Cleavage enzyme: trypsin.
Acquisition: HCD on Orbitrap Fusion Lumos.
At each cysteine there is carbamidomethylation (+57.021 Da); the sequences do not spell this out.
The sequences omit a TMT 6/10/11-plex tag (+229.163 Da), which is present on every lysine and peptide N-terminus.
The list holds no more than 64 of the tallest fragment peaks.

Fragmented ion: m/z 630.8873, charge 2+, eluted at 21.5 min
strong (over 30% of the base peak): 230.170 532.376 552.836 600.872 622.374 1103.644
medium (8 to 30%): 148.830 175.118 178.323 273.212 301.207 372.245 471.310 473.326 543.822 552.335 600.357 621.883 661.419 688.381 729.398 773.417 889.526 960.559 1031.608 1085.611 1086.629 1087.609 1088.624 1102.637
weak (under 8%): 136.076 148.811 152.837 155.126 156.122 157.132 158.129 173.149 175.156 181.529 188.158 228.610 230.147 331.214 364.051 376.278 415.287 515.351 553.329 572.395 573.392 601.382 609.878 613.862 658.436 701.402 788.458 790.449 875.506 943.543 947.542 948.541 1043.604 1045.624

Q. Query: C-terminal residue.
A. Arginine [R].

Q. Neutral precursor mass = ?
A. Neutral mass: 1259.760 Da; formula: (m/z − 1.00728) × 2.

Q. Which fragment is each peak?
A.
175.12	y1
532.38	y2
661.42	y3
790.45	y4
889.53	y5
960.56	y6
301.21	b1
372.25	b2
471.31	b3
600.36	b4
729.40	b5
543.82	b6²⁺
515.35	y2-NH3
943.54	y6-NH3
273.21	a1
701.40	a5
621.88	precursor-H2O²⁺
622.37	precursor-NH3²⁺
230.17	whole tag

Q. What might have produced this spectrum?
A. AAVEEKR
Match probability: 0.99

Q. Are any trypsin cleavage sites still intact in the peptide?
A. The enzyme failed to cut after K6, giving a count of 1.